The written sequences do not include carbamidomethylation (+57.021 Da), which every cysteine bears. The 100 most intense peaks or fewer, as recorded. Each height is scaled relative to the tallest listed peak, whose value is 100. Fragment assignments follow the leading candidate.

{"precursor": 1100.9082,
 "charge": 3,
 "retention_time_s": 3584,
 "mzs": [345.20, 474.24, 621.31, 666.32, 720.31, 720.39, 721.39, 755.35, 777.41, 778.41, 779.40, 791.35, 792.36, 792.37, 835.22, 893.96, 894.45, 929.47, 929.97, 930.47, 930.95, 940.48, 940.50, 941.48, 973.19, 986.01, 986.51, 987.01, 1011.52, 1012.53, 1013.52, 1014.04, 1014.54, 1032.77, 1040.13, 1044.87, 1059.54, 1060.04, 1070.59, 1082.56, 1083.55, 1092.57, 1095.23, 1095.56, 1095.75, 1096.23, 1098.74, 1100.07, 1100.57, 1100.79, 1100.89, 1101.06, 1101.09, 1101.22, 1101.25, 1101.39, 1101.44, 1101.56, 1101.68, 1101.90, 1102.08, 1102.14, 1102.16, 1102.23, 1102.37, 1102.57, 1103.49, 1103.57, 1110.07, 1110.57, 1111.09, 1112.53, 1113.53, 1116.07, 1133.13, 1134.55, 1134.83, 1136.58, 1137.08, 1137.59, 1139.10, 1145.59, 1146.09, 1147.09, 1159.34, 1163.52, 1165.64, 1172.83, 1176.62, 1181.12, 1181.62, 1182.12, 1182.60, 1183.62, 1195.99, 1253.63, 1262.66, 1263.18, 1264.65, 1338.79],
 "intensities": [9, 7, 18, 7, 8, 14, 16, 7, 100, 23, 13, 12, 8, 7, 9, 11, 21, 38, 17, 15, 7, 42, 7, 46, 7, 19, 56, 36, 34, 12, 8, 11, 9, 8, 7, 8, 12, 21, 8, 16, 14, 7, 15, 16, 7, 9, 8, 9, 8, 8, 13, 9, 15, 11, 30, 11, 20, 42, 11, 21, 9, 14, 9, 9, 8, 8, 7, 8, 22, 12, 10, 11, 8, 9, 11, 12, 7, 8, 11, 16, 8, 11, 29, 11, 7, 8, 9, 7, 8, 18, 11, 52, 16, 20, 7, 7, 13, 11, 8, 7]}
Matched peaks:
m/z 345.20: y3
m/z 474.24: y4
m/z 621.31: y5
m/z 720.39: y6
m/z 777.41: y7
m/z 940.48: y8
m/z 1011.52: y9
m/z 1082.56: y10
m/z 1183.62: y11
m/z 1014.04: y19^2
m/z 1070.59: y20^2
m/z 1134.55: y22^2
m/z 791.35: b7
m/z 894.45: b17^2
m/z 929.47: b18^2
m/z 986.51: b19^2
m/z 1060.04: b20^2
m/z 1110.07: b21^2
m/z 1146.09: b22^2
m/z 1181.12: b23^2
m/z 1262.66: b24^2
m/z 1136.58: b22-H2O^2
m/z 1253.63: b24-H2O^2
m/z 1095.23: precursor-H2O^3
m/z 778.41: y7 13C
m/z 1012.53: y9 13C
m/z 1083.55: y10 13C
Possible peptides:
1) GIWYEAAQNAGIGVKEVAIFTAAYGVFEVAR | 0.99
Formula: C154H230N38O43
Intensity explained: 40%
From protein: Chloroplast light-harvesting complex I protein (Lhca4, A8HPC1)
Protein positions: 156-186
Order taken from the database: G1-A7, Q8-N9, A10-G11, G13-V17, V29-R31

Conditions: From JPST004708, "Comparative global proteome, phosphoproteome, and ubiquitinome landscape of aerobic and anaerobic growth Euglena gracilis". The origin of the sample is Euglena gracilis. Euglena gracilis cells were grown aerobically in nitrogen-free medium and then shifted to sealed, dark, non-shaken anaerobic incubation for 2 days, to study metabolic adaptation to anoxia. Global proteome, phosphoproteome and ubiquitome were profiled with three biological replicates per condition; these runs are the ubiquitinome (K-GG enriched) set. Experimental condition: strain: NIES-48; material: cells; treatment: aerobic; medium: nitrogen-free modified Cramer-Myers medium pH 3.5; extract: K-epsilon-GG ubiquitin remnant peptide enrichment; method: timsTOF HT, 60 min gradient, DDA. enzyme=trypsin. Low-resolution MS/MS; allow 0.5 m/z on fragment masses.